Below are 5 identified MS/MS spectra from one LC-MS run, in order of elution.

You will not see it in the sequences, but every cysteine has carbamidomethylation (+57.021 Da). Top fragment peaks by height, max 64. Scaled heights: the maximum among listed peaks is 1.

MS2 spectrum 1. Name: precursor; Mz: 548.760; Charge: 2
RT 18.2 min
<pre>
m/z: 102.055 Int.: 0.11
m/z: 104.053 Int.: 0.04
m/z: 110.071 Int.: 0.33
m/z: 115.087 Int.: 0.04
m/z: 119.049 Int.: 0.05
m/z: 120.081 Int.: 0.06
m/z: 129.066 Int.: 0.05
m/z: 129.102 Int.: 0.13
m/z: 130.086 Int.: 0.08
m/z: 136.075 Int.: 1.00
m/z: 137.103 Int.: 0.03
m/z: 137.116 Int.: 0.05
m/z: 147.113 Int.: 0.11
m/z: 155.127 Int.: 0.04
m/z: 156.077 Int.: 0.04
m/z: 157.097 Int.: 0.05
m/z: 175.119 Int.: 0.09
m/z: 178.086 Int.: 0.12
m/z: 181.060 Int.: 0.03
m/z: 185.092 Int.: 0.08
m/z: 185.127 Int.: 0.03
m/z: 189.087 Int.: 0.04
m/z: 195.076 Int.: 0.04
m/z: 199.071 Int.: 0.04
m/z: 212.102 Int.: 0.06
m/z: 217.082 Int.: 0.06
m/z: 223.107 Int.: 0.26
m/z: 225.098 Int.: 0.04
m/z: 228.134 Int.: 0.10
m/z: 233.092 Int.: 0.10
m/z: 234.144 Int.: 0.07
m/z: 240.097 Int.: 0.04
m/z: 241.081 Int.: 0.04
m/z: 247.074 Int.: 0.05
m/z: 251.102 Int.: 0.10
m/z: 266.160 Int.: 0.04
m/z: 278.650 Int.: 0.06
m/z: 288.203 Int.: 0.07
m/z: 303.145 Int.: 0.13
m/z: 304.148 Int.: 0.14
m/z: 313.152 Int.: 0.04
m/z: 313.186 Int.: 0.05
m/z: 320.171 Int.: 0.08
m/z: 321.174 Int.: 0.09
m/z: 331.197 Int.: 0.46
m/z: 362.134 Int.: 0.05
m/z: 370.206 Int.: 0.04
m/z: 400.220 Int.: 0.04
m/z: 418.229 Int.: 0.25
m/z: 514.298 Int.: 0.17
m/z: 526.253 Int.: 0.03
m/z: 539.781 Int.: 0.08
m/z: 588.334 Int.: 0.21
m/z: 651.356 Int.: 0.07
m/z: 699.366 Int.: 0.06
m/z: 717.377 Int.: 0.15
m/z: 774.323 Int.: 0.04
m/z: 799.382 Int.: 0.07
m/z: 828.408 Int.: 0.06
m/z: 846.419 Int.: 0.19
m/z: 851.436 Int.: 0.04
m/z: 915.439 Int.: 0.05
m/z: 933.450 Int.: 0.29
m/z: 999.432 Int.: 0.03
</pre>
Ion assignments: 147.113 y1 +K, 234.144 y2 +S, 331.197 y3 +P, 418.229 y4 +S, 266.160 y5^2 +L, 588.334 y6 +G, 717.377 y7 +E, 846.419 y8 +E, 933.450 y9 +S, 251.102 b2 +YS, 129.102 y1-H2O, 130.086 y1-NH3, 313.186 y3-H2O, 400.220 y4-H2O, 699.366 y7-H2O, 828.408 y8-H2O, 915.439 y9-H2O, 233.092 b2-H2O, 362.134 b3-H2O, 223.107 a2, 157.097 internal SP-CO, 185.092 internal SP, 189.087 internal SE-CO, 199.071 internal SE-H2O, 217.082 internal SE, 102.055 immonium E, 136.075 immonium Y
ID: YSEEGLSPSK (confidence 99%)
Bond coverage: 9 of 9

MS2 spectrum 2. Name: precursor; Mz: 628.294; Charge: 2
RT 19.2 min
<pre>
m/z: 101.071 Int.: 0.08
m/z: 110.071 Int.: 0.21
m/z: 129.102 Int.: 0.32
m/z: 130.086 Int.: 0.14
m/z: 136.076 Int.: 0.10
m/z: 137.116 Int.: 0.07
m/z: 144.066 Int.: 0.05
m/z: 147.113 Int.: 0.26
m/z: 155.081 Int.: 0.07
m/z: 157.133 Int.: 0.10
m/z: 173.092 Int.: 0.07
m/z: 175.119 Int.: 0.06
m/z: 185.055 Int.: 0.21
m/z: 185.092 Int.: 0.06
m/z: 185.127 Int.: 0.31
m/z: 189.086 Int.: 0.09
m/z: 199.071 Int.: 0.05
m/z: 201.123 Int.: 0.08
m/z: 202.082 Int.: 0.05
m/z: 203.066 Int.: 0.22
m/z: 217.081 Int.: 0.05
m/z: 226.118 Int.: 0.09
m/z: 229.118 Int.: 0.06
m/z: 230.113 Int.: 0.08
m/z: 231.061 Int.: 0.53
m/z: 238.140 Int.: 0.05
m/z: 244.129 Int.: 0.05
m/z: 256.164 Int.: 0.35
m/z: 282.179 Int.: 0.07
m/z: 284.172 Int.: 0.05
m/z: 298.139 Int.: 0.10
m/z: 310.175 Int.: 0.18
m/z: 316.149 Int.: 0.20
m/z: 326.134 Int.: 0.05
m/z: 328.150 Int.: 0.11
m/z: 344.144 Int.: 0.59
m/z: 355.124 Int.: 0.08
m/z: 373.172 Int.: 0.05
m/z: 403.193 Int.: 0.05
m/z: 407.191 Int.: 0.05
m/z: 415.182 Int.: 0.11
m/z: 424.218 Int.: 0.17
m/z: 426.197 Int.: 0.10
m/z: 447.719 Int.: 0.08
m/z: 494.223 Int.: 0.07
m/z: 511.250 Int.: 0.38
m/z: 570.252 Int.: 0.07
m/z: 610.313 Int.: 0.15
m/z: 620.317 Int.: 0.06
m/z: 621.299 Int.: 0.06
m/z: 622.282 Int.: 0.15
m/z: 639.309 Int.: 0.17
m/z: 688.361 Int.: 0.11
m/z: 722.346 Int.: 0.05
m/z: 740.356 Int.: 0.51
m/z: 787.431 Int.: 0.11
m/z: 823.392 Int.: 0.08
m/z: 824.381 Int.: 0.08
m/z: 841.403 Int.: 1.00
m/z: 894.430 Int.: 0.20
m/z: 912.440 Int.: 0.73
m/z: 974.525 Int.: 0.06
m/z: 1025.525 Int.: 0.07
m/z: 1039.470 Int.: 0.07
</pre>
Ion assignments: 147.113 y1 +K, 310.175 y2 +Y, 424.218 y3 +N, 511.250 y4 +S, 639.309 y5 +Q, 740.356 y6 +T, 841.403 y7 +T, 912.440 y8 +A, 1025.525 y9 +L, 231.061 b2 +DD, 344.144 b3 +L, 415.182 b4 +A, 129.102 y1-H2O, 130.086 y1-NH3, 407.191 y3-NH3, 494.223 y4-NH3, 621.299 y5-H2O, 622.282 y5-NH3, 722.346 y6-H2O, 823.392 y7-H2O, 824.381 y7-NH3, 894.430 y8-H2O, 447.719 y8-H2O^2, 326.134 b3-H2O, 203.066 a2, 316.149 a3, 155.081 internal AT-H2O, 157.133 internal LA-CO, 173.092 internal AT, 185.127 internal LA, 201.123 internal DL-CO, 202.082 internal SN, 229.118 internal DL, 230.113 internal TQ, 101.071 immonium Q, 136.076 immonium Y
ID: DDLATTQSNYK (confidence 99%)
Bond coverage: 9 of 10

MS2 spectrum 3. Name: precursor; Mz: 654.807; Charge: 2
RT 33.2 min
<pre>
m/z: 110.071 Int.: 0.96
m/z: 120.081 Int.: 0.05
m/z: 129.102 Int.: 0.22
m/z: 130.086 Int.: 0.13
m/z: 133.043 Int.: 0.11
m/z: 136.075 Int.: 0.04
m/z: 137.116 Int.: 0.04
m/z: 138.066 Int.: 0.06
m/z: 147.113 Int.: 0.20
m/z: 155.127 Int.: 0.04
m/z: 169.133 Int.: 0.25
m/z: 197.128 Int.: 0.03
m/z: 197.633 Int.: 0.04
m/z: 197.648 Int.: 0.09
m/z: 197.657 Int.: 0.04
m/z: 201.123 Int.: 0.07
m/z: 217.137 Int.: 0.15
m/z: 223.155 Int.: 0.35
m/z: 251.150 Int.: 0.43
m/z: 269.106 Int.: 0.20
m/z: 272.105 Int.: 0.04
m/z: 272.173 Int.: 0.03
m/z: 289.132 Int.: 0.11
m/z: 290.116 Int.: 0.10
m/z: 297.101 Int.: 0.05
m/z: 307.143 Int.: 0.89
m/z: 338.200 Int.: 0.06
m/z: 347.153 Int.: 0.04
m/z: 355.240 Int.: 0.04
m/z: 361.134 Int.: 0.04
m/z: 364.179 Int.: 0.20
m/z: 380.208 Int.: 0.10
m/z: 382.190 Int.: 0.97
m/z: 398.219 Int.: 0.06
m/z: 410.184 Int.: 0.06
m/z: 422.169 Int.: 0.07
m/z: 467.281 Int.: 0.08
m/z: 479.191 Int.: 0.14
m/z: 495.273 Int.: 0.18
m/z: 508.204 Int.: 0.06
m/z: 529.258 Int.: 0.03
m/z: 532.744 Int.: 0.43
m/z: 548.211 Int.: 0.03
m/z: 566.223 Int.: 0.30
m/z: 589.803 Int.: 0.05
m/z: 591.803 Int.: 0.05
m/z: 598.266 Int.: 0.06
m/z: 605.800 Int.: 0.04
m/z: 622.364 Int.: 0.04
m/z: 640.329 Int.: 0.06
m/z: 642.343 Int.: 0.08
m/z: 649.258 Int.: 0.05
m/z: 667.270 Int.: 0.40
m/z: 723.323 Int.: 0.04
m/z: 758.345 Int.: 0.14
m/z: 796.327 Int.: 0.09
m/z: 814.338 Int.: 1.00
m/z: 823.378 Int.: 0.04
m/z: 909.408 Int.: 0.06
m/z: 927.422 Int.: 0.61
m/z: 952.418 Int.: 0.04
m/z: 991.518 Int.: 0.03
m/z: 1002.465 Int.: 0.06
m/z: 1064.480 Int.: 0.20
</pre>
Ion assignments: 147.113 y1 +K, 307.143 y2 +C, 422.169 y3 +D, 479.191 y4 +G, 566.223 y5 +S, 667.270 y6 +T, 814.338 y7 +F, 927.422 y8 +L, 1064.480 y9 +H, 532.744 y9^2, 598.266 y10^2 +M, 382.190 b3 +LMH, 495.273 b4 +L, 642.343 b5 +F, 1002.465 b9, 129.102 y1-H2O, 130.086 y1-NH3, 289.132 y2-H2O, 290.116 y2-NH3, 548.211 y5-H2O, 649.258 y6-H2O, 796.327 y7-H2O, 909.408 y8-H2O, 364.179 b3-H2O, 217.137 a2, 467.281 a4, 223.155 internal HL-CO, 251.150 internal HL, 269.106 internal MH, 361.134 internal TSGD, 398.219 internal HLF, 529.258 internal MHLF, 110.071 immonium H, 120.081 immonium F, 133.043 immonium C(cam)
ID: LMHLFTSGDCK (confidence 99%)
Bond coverage: 10 of 10

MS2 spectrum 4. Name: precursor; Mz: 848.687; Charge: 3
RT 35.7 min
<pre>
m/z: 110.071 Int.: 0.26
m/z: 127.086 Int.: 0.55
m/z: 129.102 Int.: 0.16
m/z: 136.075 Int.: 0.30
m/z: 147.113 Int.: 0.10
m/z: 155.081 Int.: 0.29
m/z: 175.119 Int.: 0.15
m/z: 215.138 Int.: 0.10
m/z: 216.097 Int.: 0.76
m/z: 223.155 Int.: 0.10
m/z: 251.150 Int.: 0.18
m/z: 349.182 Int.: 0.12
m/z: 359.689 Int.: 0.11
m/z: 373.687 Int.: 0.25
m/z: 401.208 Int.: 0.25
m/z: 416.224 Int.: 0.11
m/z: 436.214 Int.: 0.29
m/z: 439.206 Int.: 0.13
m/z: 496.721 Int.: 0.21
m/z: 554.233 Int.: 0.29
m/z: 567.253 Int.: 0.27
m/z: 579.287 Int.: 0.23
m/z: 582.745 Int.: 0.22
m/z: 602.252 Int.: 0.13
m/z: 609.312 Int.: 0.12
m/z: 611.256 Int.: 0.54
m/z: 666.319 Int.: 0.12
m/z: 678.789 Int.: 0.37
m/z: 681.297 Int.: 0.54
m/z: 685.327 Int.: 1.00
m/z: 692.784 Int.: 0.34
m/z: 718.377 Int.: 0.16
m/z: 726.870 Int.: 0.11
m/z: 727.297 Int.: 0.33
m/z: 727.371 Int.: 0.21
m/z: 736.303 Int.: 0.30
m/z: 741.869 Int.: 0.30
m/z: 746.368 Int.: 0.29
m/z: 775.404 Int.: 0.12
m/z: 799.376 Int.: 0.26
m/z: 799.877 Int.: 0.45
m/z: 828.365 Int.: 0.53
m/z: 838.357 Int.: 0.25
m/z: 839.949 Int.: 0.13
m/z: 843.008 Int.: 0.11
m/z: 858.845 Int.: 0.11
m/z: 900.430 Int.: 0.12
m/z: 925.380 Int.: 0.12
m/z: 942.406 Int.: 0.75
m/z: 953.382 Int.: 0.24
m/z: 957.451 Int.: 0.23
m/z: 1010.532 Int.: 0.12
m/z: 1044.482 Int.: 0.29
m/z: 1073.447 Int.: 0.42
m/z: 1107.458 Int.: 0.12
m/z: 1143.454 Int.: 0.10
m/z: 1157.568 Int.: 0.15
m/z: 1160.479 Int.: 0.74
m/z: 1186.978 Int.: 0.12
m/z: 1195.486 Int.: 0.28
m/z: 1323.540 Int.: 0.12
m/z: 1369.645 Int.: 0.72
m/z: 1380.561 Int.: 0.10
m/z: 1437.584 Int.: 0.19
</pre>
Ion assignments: 175.119 y1 +R, 349.182 y3 +SS, 436.214 y4 +S, 567.253 y5 +M, 681.297 y6 +N, 828.365 y7 +F, 942.406 y8 +N, 1073.447 y9 +M, 1160.479 y10 +S, 1323.540 y11 +Y, 1380.561 y12 +G, 1437.584 y13 +G, 1195.486 y22^2, 155.081 b2 +GP, 609.312 b7, 746.368 b8 +H, 373.687 b8^2, 439.206 b9^2 +M, 496.721 b10^2 +D, 1107.458 b11 +D, 554.233 b11^2, 582.745 b12^2 +G, 611.256 b13^2 +G, 692.784 b14^2 +Y, 736.303 b15^2 +S, 858.845 b17^2 +MN, 925.380 y8-NH3, 1143.454 y10-NH3, 1186.978 y22-NH3^2, 602.252 b13-H2O^2, 727.297 b15-H2O^2, 127.086 a2, 718.377 a8, 843.008 precursor-NH3^3, 110.071 immonium H, 136.075 immonium Y
ID: GPPSRGGHMDDGGYSMNFNMSSSR (confidence 99%)
Bond coverage: 17 of 23

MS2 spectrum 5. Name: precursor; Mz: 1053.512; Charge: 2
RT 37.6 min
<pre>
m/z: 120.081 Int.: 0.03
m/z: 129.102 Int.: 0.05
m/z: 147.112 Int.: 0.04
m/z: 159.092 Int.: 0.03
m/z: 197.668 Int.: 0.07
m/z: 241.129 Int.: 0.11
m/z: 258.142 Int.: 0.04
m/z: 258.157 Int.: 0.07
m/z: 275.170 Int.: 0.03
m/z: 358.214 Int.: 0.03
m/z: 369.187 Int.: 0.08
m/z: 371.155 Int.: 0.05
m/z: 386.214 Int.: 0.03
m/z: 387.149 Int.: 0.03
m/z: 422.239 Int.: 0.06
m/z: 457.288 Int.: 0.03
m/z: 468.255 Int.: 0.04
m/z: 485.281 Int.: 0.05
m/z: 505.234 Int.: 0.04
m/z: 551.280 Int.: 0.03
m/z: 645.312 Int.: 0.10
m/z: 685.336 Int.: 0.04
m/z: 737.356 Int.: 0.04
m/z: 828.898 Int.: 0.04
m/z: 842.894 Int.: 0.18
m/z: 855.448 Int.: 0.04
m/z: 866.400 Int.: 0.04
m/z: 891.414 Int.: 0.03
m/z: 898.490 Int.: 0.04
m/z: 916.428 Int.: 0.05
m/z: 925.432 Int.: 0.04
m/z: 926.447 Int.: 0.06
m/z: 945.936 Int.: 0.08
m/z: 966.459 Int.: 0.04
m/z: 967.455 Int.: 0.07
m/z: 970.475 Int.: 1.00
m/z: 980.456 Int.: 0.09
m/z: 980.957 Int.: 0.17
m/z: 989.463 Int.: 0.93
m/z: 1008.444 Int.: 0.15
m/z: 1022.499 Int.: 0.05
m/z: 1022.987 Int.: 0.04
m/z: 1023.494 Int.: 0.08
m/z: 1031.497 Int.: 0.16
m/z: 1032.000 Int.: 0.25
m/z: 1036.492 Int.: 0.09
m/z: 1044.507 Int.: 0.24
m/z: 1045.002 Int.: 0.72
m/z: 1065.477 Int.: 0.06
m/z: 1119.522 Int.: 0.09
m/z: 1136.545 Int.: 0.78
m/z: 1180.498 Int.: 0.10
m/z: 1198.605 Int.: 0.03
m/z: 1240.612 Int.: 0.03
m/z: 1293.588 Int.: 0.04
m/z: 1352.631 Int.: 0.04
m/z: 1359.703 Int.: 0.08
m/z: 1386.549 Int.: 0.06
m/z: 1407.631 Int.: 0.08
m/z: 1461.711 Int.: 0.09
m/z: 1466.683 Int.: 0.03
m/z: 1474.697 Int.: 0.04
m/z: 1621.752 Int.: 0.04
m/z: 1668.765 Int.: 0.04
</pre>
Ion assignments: 147.112 y1 +K, 275.170 y2 +Q, 422.239 y3 +F, 551.280 y4 +E, 737.356 y5 +W, 866.400 y6 +E, 1022.499 y7 +R, 1136.545 y8 +N, 1461.711 y11 +PLD, 1621.752 y12 +C, 258.157 b2 +TR, 386.214 b3 +Q, 485.281 b4 +V, 645.312 b5 +C, 855.448 b7 +PL, 970.475 b8 +D, 1240.612 b10 +NR, 685.336 b11^2 +E, 842.894 b13^2 +WE, 916.428 b14^2 +F, 980.456 b15^2 +Q, 129.102 y1-H2O, 258.142 y2-NH3, 1119.522 y8-NH3, 241.129 b2-NH3, 369.187 b3-NH3, 468.255 b4-NH3, 1352.631 b11-NH3, 358.214 a3, 457.288 a4, 1044.507 precursor-H2O^2, 1045.002 precursor-NH3^2, 120.081 immonium F, 159.092 immonium W, 980.957 b15^2 isotope
ID: TRQVCPLDNREWEFQK (confidence 99%)
Bond coverage: 13 of 15

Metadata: This one is from Homo sapiens. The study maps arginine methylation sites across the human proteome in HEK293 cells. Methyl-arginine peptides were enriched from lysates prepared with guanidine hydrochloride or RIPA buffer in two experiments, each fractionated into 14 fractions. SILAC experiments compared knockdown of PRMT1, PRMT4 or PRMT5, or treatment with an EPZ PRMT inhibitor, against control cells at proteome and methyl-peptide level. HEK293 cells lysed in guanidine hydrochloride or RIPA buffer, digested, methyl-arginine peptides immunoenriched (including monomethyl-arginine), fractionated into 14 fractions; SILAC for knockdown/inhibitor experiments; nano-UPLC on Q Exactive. Conditions of this sample: strain: HEK293; material: cells; extract: total proteome; method: SILAC labelling; fraction: 06. Proteins were digested with trypsin. Method used for fragmentation: HCD.